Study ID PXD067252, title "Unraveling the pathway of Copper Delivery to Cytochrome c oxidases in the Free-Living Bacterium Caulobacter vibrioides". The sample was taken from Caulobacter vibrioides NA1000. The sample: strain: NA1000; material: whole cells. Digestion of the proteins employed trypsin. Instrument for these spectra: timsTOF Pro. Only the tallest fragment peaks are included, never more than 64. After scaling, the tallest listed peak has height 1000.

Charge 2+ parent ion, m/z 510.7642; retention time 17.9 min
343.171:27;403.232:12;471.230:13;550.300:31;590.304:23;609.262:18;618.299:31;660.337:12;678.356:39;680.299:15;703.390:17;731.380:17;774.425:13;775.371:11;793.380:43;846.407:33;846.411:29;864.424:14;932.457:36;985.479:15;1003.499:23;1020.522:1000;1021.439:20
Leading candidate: ARDQFIDR 0.99
PTMs: none
Calculated mass: 1019.5148 Da
Precursor mass error: -1.0 ppm
Bond coverage: 6 of 7
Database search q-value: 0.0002
Protein: histidine kinase (CCNA_03143, A0A0H3CBI6)
Residues: 417-424
Measured neutral mass: 1019.514 Da
Order taken from the database: A1-R2
Peaks accounted for:
343.171:27 "b3";403.232:12 "y3";471.230:13 "b4";550.300:31 "y4";590.304:23 "a5";609.262:18 "unassigned";618.299:31 "b5";660.337:12 "y5-H2O";678.356:39 "y5";680.299:15 "unassigned";703.390:17 "a6";731.380:17 "b6";774.425:13 "unassigned";775.371:11 "y6-H2O";793.380:43 "y6";846.407:33 "unassigned";846.411:29 "b7";864.424:14 "unassigned";932.457:36 "y7-NH3";985.479:15 "unassigned";1003.499:23 "unassigned";1020.522:1000 "precursor";1021.439:20 "unassigned"